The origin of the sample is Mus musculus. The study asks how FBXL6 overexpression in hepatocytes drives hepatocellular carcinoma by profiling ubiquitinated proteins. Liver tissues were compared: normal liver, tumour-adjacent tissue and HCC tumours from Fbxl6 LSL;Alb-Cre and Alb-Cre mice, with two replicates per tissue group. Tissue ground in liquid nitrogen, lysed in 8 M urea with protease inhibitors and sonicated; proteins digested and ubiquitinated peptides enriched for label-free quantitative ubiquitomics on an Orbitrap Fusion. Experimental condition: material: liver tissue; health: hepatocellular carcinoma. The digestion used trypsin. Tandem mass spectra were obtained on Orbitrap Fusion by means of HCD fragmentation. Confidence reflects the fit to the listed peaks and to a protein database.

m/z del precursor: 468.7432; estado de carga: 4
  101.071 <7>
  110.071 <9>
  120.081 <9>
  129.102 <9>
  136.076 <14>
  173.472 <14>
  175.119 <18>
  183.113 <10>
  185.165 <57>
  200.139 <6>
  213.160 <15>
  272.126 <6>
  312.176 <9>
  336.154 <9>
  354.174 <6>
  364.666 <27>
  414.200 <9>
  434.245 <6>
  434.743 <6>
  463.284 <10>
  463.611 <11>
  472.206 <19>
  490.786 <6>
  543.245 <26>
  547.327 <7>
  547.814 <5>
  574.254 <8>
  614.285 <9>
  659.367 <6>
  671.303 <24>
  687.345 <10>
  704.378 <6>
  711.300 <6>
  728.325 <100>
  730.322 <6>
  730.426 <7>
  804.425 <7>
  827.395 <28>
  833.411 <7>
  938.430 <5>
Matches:
* LVEK(gg)YGLQVGGAAC(cam)HR [99%]
Elemental formula: C80H130N26O24S
Calculated monoisotopic mass: 1870.9472 Da
Precursor error: -1.9 ppm
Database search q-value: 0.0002
Protein's organism: Mus musculus
Precursor neutral mass: 1870.944 Da
Stretches of unproven order: L1-V2, E3-G6, L7-Q8
Annotated peaks:
728.33	y7
185.17	a2
827.40	y8
364.67	y7²⁺
543.25	y4
671.30	y6
472.21	y3
175.12	y1
213.16	b2
136.08	imm. Y
336.15	y6²⁺
110.07	imm. H
312.18	y2
414.20	y8²⁺
614.29	y5
101.07	imm. Q
804.43	b6
711.30	y7-NH3
272.13	y4²⁺
938.43	y9-NH3